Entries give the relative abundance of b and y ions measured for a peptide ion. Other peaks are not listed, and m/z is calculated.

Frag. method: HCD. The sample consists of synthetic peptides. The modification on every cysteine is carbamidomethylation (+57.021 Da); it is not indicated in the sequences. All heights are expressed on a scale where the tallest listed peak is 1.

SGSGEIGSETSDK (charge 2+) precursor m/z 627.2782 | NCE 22
[
m/z 145.061: 0.05 [b2+]
m/z 147.113: 0.03 [y1+]
m/z 232.093: 0.11 [b3+]
m/z 262.140: 0.04 [y2+]
m/z 289.114: 0.04 [b4+]
m/z 349.172: 0.05 [y3+]
m/z 418.157: 0.32 [b5+]
m/z 450.219: 0.08 [y4+]
m/z 511.735: 0.02 [y10++]
m/z 531.241: 0.34 [b6+]
m/z 555.251: 0.20 [y11++]
m/z 579.262: 0.04 [y5+]
m/z 583.762: 0.06 [y12++]
m/z 588.262: 0.04 [b7+]
m/z 666.294: 0.13 [y6+]
m/z 675.294: 0.03 [b8+]
m/z 723.316: 1.00 [y7+]
m/z 804.337: 0.03 [b9+]
m/z 836.400: 0.55 [y8+]
m/z 905.385: 0.03 [b10+]
m/z 965.442: 0.09 [y9+]
m/z 1022.464: 0.18 [y10+]
m/z 1107.444: 0.01 [b12+]
m/z 1109.496: 0.04 [y11+]
]

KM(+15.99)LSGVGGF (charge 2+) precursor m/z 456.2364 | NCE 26
[
m/z 166.086: 1.00 [y1+]
m/z 223.108: 0.44 [y2+]
m/z 276.138: 0.03 [b2+]
m/z 280.129: 0.28 [y3+]
m/z 316.675: 0.03 [b6++]
m/z 345.186: 0.09 [b7++]
m/z 373.697: 0.04 [b8++]
m/z 379.198: 0.02 [y4+]
m/z 389.222: 0.07 [b3+]
m/z 436.219: 0.03 [y5+]
m/z 476.254: 0.04 [b4+]
m/z 523.251: 0.05 [y6+]
m/z 533.275: 0.10 [b5+]
m/z 632.344: 0.55 [b6+]
m/z 636.335: 0.02 [y7+]
m/z 689.365: 0.32 [b7+]
m/z 746.387: 0.57 [b8+]
]

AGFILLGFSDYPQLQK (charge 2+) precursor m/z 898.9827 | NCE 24
[
m/z 147.113: 0.12 [y1+]
m/z 275.171: 0.10 [y2+]
m/z 276.134: 0.14 [b3+]
m/z 388.255: 0.10 [y3+]
m/z 389.218: 0.33 [b4+]
m/z 502.302: 0.56 [b5+]
m/z 613.367: 0.45 [y5+]
m/z 615.386: 0.35 [b6+]
m/z 672.408: 0.15 [b7+]
m/z 761.419: 0.13 [y13++]
m/z 776.430: 0.13 [y6+]
m/z 819.476: 0.17 [b8+]
m/z 891.457: 0.25 [y7+]
m/z 906.508: 0.11 [b9+]
m/z 978.489: 0.34 [y8+]
m/z 1021.535: 0.11 [b10+]
m/z 1125.557: 0.26 [y9+]
m/z 1182.579: 1.00 [y10+]
m/z 1184.599: 0.19 [b11+]
m/z 1295.663: 0.43 [y11+]
m/z 1408.747: 0.20 [y12+]
]